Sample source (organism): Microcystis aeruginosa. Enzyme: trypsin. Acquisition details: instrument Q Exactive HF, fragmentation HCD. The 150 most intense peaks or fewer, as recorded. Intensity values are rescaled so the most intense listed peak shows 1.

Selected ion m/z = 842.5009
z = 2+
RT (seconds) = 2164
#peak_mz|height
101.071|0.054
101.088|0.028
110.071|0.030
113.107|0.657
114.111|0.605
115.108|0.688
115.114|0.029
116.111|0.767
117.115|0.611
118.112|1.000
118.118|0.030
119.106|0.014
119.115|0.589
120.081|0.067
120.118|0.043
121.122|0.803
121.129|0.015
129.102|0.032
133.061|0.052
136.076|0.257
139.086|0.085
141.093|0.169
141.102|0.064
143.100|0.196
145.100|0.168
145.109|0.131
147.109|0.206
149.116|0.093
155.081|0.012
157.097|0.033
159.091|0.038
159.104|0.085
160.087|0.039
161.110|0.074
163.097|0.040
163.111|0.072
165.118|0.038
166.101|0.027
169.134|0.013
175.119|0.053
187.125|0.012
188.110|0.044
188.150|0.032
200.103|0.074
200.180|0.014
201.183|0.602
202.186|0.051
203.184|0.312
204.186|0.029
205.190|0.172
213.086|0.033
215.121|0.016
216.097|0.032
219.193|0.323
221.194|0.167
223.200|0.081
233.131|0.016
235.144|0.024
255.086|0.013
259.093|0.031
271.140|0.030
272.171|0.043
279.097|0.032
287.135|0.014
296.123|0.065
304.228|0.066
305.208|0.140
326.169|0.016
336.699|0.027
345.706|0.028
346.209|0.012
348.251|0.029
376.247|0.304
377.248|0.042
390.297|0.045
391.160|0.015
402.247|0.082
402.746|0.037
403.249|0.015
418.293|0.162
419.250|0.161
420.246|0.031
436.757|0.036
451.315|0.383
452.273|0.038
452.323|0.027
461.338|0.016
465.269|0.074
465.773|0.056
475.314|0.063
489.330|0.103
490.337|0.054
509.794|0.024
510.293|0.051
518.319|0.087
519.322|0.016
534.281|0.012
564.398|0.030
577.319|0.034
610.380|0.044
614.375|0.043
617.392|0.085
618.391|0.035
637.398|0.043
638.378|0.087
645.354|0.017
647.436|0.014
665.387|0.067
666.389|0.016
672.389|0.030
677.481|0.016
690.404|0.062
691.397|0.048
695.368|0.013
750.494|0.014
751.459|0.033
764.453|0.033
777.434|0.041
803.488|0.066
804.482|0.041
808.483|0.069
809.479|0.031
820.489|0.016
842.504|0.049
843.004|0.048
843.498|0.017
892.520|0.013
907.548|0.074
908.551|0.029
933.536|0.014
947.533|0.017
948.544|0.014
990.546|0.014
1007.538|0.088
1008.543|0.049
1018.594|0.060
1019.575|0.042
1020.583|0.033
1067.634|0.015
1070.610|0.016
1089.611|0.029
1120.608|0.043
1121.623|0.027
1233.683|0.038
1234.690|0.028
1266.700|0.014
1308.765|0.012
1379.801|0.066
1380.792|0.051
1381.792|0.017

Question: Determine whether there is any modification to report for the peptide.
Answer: Yes. Modification list: an iTRAQ 8-plex tag on the N-terminus and an iTRAQ 8-plex tag on K9.

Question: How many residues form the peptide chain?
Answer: 9 residues long.

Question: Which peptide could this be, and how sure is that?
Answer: (itraq8)-LGYLGVYYK(itraq8), 0.99

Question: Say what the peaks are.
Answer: tag reporter 113.107; tag reporter 114.111; tag reporter 115.108; tag reporter 115.114; tag reporter 116.111; tag reporter 117.115; tag reporter 118.112; tag reporter 118.118; tag reporter 119.106; tag reporter 119.115; tag reporter 120.118; tag reporter 121.122; Y immonium 136.076; tag ion 305.208; a1 390.297; b1 418.293; y1 451.315; y1 isotope 452.323; b2 475.314; a3 610.380; y2 614.375; b3 638.378; b4 751.459; y3 777.434; b5 808.483; b5 isotope 809.479; b6 907.548; b6 isotope 908.551; b7 1070.610; b8 1233.683; b8 isotope 1234.690; y8 1266.700

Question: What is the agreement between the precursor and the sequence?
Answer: The deviation from the calculated m/z of 842.5001 is +0.9 ppm.

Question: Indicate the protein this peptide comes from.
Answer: Circadian clock oscillator protein KaiA (kaiA, B0JLH1), residues 160 to 168.